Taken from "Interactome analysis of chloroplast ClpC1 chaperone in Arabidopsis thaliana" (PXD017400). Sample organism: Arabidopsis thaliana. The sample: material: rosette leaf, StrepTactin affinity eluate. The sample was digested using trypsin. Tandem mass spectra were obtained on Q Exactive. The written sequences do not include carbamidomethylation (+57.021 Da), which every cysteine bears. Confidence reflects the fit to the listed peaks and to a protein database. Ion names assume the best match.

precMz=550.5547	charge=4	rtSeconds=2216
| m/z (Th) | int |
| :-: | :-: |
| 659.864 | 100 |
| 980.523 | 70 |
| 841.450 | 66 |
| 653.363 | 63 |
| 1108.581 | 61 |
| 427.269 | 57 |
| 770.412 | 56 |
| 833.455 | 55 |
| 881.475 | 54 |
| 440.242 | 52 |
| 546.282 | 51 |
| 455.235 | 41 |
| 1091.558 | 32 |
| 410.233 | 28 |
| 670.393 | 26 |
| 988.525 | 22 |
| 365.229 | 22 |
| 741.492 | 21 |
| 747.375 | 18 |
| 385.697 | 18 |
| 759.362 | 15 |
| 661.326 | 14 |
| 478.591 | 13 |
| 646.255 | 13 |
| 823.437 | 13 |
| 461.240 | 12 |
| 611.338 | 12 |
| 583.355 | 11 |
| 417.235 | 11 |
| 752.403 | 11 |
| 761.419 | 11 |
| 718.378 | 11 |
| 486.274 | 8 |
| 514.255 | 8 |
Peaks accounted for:
y5: 583.355
y6 +S: 670.393
y7 +Y: 833.455
y7 2+: 417.235
y8 +F: 980.523
y9 +Q: 1108.581
y10 2+ +I: 611.338
y11 2+ +P: 659.864
y11 3+: 440.242
y12 3+ +D: 478.591
b4: 427.269
b6 +PE: 653.363
b8 +LD: 881.475
y9-NH3: 1091.558
y9-NH3 2+: 546.282
PIQF internal: 486.274
Putative IDs:
1. KLGQPELDPIQFYSHLVSK [near certain]
Modified residues: none
Elemental formula: C102H159N25O29
Bond coverage: 10 of 18
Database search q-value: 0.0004
Measured neutral mass: 2198.190 Da
Order taken from the database: K1-Q4, P5-E6, H15-K19